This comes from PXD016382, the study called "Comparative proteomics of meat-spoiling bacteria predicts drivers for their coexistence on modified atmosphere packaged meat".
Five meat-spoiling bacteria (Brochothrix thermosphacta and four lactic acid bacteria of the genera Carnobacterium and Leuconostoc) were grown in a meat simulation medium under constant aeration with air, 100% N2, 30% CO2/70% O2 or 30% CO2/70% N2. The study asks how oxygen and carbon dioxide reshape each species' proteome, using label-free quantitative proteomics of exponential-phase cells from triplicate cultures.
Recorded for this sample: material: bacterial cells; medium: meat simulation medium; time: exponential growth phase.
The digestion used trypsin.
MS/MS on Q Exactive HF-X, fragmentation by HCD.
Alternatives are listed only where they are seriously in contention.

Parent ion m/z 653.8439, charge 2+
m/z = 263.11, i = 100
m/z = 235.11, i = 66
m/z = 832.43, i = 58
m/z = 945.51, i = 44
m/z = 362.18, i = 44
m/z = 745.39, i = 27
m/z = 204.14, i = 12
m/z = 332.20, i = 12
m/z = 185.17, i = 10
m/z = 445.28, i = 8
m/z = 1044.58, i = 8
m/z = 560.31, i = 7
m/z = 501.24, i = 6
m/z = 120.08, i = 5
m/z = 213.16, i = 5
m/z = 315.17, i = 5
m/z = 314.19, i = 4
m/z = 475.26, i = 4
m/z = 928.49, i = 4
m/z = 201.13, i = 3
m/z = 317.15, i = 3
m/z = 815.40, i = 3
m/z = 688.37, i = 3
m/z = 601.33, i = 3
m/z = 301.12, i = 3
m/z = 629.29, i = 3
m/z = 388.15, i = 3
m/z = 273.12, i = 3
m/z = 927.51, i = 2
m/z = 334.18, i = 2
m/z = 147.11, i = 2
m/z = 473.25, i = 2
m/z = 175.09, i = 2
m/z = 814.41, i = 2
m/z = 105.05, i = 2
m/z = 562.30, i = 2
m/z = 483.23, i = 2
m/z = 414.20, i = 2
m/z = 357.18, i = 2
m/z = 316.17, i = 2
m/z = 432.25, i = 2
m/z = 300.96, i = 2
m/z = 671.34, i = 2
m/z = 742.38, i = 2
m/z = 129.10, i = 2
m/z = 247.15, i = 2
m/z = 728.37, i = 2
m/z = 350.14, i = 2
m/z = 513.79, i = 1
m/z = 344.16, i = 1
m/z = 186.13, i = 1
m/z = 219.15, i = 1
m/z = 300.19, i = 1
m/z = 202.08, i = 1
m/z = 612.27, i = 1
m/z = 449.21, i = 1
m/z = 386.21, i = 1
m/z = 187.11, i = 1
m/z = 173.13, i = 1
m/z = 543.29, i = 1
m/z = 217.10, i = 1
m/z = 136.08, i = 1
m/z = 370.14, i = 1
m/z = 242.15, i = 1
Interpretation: DFVLSGQDLQGK
Reliability: 99%
Bonds covered: 10 of 11 | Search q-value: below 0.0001
Explained peaks: 147.11: y(1) | 204.14: y(2) | 332.20: y(3) | 445.28: y(4) | 560.31: y(5) | 688.37: y(6) | 745.39: y(7) | 832.43: y(8) | 945.51: y(9) | 1044.58: y(10) | 263.11: b(2) | 362.18: b(3) | 475.26: b(4) | 562.30: b(5) | 129.10: y(1)-H2O | 186.13: y(2)-H2O | 187.11: y(2)-NH3 | 314.19: y(3)-H2O | 315.17: y(3)-NH3 | 543.29: y(5)-NH3 | 671.34: y(6)-NH3 | 728.37: y(7)-NH3 | 814.41: y(8)-H2O | 815.40: y(8)-NH3 | 927.51: y(9)-H2O | 928.49: y(9)-NH3 | 513.79: y(10)-H2O^2 | 344.16: b(3)-H2O | 235.11: a(2) | 334.18: a(3) | 173.13: internal LS-CO | 185.17: internal VL-CO | 201.13: internal LS | 213.16: internal VL | 219.15: internal FV-CO | 242.15: internal LQ | 247.15: internal FV | 273.12: internal SGQ | 300.19: internal VLS | 301.12: internal GQD | 357.18: internal QDL | 386.21: internal LSGQ | 388.15: internal SGQD | 414.20: internal GQDL | 120.08: F immonium